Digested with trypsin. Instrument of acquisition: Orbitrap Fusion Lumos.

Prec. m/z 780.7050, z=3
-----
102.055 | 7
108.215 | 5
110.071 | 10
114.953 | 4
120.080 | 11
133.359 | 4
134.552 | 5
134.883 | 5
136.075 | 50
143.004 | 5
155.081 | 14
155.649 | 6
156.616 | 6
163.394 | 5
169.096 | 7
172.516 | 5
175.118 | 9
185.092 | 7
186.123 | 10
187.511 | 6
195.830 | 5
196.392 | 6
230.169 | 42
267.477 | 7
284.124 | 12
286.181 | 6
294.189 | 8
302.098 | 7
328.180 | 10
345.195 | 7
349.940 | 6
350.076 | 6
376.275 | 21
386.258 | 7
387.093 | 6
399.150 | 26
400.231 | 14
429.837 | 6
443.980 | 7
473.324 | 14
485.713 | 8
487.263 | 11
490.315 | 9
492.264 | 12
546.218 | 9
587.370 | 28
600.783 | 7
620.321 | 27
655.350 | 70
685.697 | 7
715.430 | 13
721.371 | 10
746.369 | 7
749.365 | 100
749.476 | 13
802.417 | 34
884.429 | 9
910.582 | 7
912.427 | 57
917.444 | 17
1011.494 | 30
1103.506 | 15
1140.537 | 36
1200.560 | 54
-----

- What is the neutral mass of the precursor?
  2339.093 Da, calculated as (m/z − 1.00728) × 3.

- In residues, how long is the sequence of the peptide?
  Number of residues: 18.

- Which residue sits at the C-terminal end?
  Arginine, i.e. R.

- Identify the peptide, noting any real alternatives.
  - [TMT6plex]-DFQEYVEPGEDFPASPQR [very high, 99%]

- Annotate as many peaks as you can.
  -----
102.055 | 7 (immonium E)
108.215 | 5 (?)
110.071 | 10 (?)
114.953 | 4 (?)
120.080 | 11 (immonium F)
133.359 | 4 (?)
134.552 | 5 (?)
134.883 | 5 (?)
136.075 | 50 (immonium Y)
143.004 | 5 (?)
155.081 | 14 (internal PG)
155.649 | 6 (?)
156.616 | 6 (?)
163.394 | 5 (?)
169.096 | 7 (internal PA)
172.516 | 5 (?)
175.118 | 9 (y1)
185.092 | 7 (internal SP)
186.123 | 10 (?)
187.511 | 6 (?)
195.830 | 5 (?)
196.392 | 6 (?)
230.169 | 42 (cleaved tag)
267.477 | 7 (?)
284.124 | 12 (internal EPG)
286.181 | 6 (?)
294.189 | 8 (?)
302.098 | 7 (internal GED)
328.180 | 10 (y6++)
345.195 | 7 (b1)
349.940 | 6 (?)
350.076 | 6 (?)
376.275 | 21 (?)
386.258 | 7 (?)
387.093 | 6 (?)
399.150 | 26 (internal PGED)
400.231 | 14 (y3)
429.837 | 6 (?)
443.980 | 7 (?)
473.324 | 14 (?)
485.713 | 8 (?)
487.263 | 11 (y4)
490.315 | 9 (?)
492.264 | 12 (b2)
546.218 | 9 (internal PGEDF)
587.370 | 28 (?)
600.783 | 7 (y11++)
620.321 | 27 (b3)
655.350 | 70 (y6)
685.697 | 7 (?)
715.430 | 13 (?)
721.371 | 10 (a4)
746.369 | 7 (?)
749.365 | 100 (b4)
749.476 | 13 (?)
802.417 | 34 (y7)
884.429 | 9 (a5)
910.582 | 7 (?)
912.427 | 57 (b5)
917.444 | 17 (y8)
1011.494 | 30 (b6)
1103.506 | 15 (y10)
1140.537 | 36 (b7)
1200.560 | 54 (y11)
-----

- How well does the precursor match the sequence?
  The calculated m/z is 780.7042, so the error is +1.0 ppm.